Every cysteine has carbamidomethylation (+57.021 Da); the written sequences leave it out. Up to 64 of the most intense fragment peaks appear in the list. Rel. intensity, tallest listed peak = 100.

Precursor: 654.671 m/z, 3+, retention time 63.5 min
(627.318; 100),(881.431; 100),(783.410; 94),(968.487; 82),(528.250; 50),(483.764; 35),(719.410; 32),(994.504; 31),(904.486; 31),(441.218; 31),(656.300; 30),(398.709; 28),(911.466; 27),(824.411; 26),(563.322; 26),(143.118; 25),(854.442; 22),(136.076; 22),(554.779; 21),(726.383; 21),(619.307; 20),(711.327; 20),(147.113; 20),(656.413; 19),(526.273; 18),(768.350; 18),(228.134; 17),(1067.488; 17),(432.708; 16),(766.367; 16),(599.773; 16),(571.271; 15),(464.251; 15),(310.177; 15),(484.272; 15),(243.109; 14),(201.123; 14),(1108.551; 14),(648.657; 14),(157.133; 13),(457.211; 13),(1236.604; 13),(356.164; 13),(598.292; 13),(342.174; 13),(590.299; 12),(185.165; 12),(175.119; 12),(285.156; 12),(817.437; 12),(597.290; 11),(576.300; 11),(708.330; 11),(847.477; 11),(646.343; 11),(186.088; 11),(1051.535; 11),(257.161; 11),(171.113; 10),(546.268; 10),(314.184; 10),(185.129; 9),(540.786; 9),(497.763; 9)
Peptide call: LAM(ox)QHNIGIGGAGVVAM(ox)YK 99%
Modifications: oxidation on M3 and oxidation on M17 | Formula: C85H140N24O25S2 | Monoisotopic mass: 1960.9863 Da | Bonds covered: 15 of 18 | Source protein: Sterol carrier protein 2 (WBGene00105734, A0A2A6CTM0) | Location: 203-221 | Taxon: Pristionchus pacificus | Measured neutral mass: 1960.991 Da | Order not shown by the fragments: L1-A2, M3-H5
Fragment ions: 136.076 is Y immonium | 143.118 is internal IG-CO | 147.113 is y1 | 157.133 is a2 | 171.113 is internal IG | 185.129 is b2 | 186.088 is internal GGA | 228.134 is internal NI | 243.109 is internal GGAG | 285.156 is internal NIG | 310.177 is y2 | 356.164 is b6^2 | 432.708 is b8-NH3^2 | 441.218 is b8^2 | 457.211 is y3 | 464.251 is y4-CH4SO | 497.763 is b9^2 | 526.273 is b10^2 | 528.250 is y4 | 546.268 is b11-NH3^2 | 554.779 is b11^2 | 563.322 is y5-CH4SO | 590.299 is b12^2 | 597.290 is b5 | 627.318 is y5 | 648.657 is precursor-H2O^3 | 711.327 is b6 | 719.410 is y7-CH4SO | 726.383 is y6 | 766.367 is y7-NH3 | 783.410 is y7 | 817.437 is b8-CH4SO | 824.411 is b7 | 854.442 is y8 | 881.431 is b8 | 904.486 is y10-CH4SO | 911.466 is y9 | 968.487 is y10 | 994.504 is b9 | 1051.535 is b10 | 1108.551 is b11 | 1236.604 is b13

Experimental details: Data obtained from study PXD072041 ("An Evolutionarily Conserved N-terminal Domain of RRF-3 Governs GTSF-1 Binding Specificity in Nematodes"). Organisms in this study: Caenorhabditis briggsae and Pristionchus pacificus. The peptides come from proteins digested with trypsin. Fragmentation: HCD; instrument: Q Exactive Plus.